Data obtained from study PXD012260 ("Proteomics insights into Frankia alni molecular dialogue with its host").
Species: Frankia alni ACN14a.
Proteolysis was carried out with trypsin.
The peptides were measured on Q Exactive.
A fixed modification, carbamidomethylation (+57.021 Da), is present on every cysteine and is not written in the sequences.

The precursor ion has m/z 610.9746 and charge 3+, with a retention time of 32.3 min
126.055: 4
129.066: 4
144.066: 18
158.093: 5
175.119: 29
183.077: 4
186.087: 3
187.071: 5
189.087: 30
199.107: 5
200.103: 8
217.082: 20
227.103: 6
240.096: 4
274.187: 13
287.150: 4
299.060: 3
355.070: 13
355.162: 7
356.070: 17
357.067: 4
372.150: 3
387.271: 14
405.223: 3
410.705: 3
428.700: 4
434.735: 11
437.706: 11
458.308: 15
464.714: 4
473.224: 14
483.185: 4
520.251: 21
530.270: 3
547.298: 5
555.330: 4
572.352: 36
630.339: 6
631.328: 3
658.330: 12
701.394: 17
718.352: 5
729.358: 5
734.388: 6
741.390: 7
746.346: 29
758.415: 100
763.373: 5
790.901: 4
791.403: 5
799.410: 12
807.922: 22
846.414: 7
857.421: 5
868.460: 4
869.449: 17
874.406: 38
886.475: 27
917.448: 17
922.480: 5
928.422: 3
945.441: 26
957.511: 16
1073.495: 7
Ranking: {"DTFRPEQAQGENALVR": 0.99}
Chemical formula: C77H123N25O27; Calculated mass: 1829.9020 Da; Error: -0.0 ppm; Backbone bonds with an ion: 13 of 15; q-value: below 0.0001; Protein: SCP2 domain-containing protein (FRAAL5608, Q0RE70); Location: 49-64; Taxon: Frankia alni; Observed mass: 1829.902 Da
Assignments:
y1-NH3	158.093
y1	175.119
internal QG	186.087
internal GE	187.071
a2	189.087
internal PE-CO	199.107
internal QA	200.103
b2	217.082
internal PE	227.103
y2	274.187
internal PEQ	355.162
internal GENA	372.150
y3	387.271
internal TFR	405.223
b7-H2O++	428.700
y8-H2O++	434.735
b7++	437.706
y4	458.308
b8-NH3++	464.714
b8++	473.224
b4	520.251
internal FRPE	530.270
y5-NH3	555.330
y5	572.352
y6	701.394
a6	718.352
y13++	734.388
y7-NH3	741.390
b6	746.346
y7	758.415
y14-NH3++	799.410
y14++	807.922
a7	846.414
y8-H2O	868.460
y8-NH3	869.449
b7	874.406
y8	886.475
a8	917.448
b8-NH3	928.422
b8	945.441
y9	957.511
b9	1073.495